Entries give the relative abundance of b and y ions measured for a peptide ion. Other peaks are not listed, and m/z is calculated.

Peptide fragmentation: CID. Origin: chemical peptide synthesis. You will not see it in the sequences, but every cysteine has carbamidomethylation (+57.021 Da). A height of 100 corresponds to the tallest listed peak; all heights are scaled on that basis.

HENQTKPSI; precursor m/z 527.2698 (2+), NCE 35
219.134	9 <y(2)>;
267.109	29 <b(2)>;
316.187	90 <y(3)>;
381.152	4 <b(3)>;
418.206	15 <b(7)^2+>;
444.282	11 <y(4)>;
461.723	19 <b(8)^2+>;
509.210	36 <b(4)>;
545.329	5 <y(5)>;
610.258	23 <b(5)>;
673.388	4 <y(6)>;
738.353	100 <b(6)>;
787.431	41 <y(7)>;
916.473	18 <y(8)>

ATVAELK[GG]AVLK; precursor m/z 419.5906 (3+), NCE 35
147.113	4 <y(1)>;
173.092	15 <b(2)>;
260.197	5 <y(2)>;
272.160	3 <b(3)>;
336.724	8 <y(5)^2+>;
343.198	2 <b(4)>;
359.265	5 <y(3)>;
393.266	13 <y(6)^2+>;
430.302	12 <y(4)>;
449.753	3 <b(8)^2+>;
457.787	15 <y(7)^2+>;
472.240	3 <b(5)>;
493.306	44 <y(8)^2+>;
499.287	3 <b(9)^2+>;
542.840	100 <y(9)^2+>;
555.830	5 <b(10)^2+>;
585.324	3 <b(6)>;
593.364	14 <y(10)^2+>;
672.440	3 <y(5)>;
898.499	1 <b(8)>;
914.567	1 <y(7)>

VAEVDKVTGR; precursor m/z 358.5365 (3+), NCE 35
171.113	13 <b(2)>;
175.119	1 <y(1)>;
216.632	1 <y(4)^2+>;
232.140	1 <y(2)>;
280.679	3 <y(5)^2+>;
300.155	2 <b(3)>;
333.188	6 <y(3)>;
338.193	4 <y(6)^2+>;
371.211	1 <b(7)^2+>;
387.727	12 <y(7)^2+>;
432.257	2 <y(4)>;
450.245	1 <b(9)^2+>;
452.248	100 <y(8)^2+>;
487.767	65 <y(9)^2+>;
514.251	1 <b(5)>;
642.346	1 <b(6)>

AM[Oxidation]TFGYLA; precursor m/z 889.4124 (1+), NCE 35
467.196	3 <b(4)>;
524.217	3 <b(5)>;
570.292	7 <y(5)>;
671.340	15 <y(6)>;
687.281	41 <b(6)>;
800.365	100 <b(7)>